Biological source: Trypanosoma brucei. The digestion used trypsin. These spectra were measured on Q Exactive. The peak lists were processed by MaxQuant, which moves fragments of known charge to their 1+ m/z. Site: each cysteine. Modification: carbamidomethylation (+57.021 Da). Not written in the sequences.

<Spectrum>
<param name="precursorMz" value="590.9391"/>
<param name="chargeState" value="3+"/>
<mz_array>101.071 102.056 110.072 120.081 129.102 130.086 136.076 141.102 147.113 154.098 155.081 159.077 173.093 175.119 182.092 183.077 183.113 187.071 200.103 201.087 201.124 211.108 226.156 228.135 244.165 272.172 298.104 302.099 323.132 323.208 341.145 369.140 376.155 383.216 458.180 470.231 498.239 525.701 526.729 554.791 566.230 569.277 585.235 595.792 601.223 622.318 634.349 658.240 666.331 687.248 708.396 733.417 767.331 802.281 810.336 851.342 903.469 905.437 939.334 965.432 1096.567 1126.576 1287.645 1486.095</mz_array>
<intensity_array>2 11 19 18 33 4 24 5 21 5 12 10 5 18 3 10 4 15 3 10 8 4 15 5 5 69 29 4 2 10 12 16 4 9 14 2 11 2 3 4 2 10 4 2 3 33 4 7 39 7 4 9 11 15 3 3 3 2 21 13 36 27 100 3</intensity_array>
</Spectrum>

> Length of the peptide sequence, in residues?
It contains 17 residues.

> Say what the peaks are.
y1 +R at 175.119; y3 +AH at 383.216; y4 +D at 498.239; y5 +A at 569.277; y6 +P at 666.331; y9 +PSD at 965.432; y11²⁺ +PK at 595.792; y12 +P at 1287.645; b2 +[Gln->pyro-Glu]-QA at 183.077; b3 +D at 298.104; b4 +A at 369.140; a2 at 155.081; a4 at 341.145; DAD internal at 302.099; PPK internal at 323.208; PPKPSD internal at 622.318; immonium Q at 101.071; immonium H at 110.072

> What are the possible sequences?
[Gln->pyro-Glu]-QADADPPKPSDPADAHR - 99%